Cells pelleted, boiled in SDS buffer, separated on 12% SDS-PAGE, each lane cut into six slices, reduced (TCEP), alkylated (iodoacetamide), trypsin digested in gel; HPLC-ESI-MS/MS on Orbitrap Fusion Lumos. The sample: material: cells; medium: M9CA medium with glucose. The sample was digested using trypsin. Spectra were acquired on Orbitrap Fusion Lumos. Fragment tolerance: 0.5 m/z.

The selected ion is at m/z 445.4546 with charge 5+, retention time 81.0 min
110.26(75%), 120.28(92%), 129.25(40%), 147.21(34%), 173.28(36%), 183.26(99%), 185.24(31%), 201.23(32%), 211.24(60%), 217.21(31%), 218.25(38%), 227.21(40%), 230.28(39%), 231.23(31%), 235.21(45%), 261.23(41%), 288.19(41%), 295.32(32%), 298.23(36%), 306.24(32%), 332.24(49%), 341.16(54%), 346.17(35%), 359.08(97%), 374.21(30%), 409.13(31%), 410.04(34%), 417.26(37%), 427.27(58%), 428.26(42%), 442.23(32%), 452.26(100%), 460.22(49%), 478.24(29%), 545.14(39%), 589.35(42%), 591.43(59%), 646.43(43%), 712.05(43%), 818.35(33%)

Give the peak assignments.
y1+ at 147.21; y2+ at 218.25; y4+ at 452.26; y7+ at 818.35; y12++ at 712.05; b2+ at 173.28; b3+ at 230.28; b5+ at 478.24; b6+ or y10++ at 591.43; parent-H2O^5 at 442.23; imm H at 110.26; imm F at 120.28

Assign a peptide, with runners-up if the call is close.
1. TAGFTLPLLQHLITHQPHAK - 99%

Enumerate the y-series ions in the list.
y1, y2, y4, y7 and y12.

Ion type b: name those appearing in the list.
b2, b3 and b5.

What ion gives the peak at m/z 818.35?
m/z 818.35 is assigned as y7+, that is, the last 7 residues (THQPHAK), charge 1+.

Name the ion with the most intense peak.
m/z 452.26 is labelled y4+, which refers to the last 4 residues (PHAK), charge 1+.